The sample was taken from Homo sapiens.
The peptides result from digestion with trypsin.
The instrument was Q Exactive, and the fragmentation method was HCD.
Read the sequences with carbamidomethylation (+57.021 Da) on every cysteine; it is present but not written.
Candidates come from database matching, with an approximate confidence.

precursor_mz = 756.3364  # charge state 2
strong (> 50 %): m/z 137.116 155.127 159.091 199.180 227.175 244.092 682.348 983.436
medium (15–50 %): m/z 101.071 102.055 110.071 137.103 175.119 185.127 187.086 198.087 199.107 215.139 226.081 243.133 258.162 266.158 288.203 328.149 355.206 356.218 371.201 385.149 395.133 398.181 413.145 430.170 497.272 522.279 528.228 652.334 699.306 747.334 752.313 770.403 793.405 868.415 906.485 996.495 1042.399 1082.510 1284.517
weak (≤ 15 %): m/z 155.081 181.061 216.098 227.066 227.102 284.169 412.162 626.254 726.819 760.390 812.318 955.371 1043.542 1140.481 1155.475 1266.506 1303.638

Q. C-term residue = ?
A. Lysine, i.e. K.

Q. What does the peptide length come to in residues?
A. It contains 13 residues.

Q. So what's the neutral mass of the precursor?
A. 1510.658 Da; that is (m/z − 1.00728) times 2.

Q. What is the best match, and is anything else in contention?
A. QDWVDGEPTEAEK(+8), strong

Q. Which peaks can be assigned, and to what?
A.
  101.071 a1+
  102.055 E immonium
  137.116 y1-H2O+
  155.127 y1+
  159.091 W immonium
  216.098 a2+
  226.081 b2-H2O+
  227.066 b2-NH3+
  244.092 b2+
  266.158 y2-H2O+
  284.169 y2+
  328.149 EPT internal
  355.206 y3+
  412.162 b3-H2O+
  413.145 b3-NH3+
  430.170 b3+
  528.228 PTEAE internal
  626.254 b5-H2O+
  682.348 y6+
  747.334 prec-H2O++
  812.318 b7-H2O+
  868.415 y8+
  983.436 y9+
  1082.510 y10+

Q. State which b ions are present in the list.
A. b2 and b3.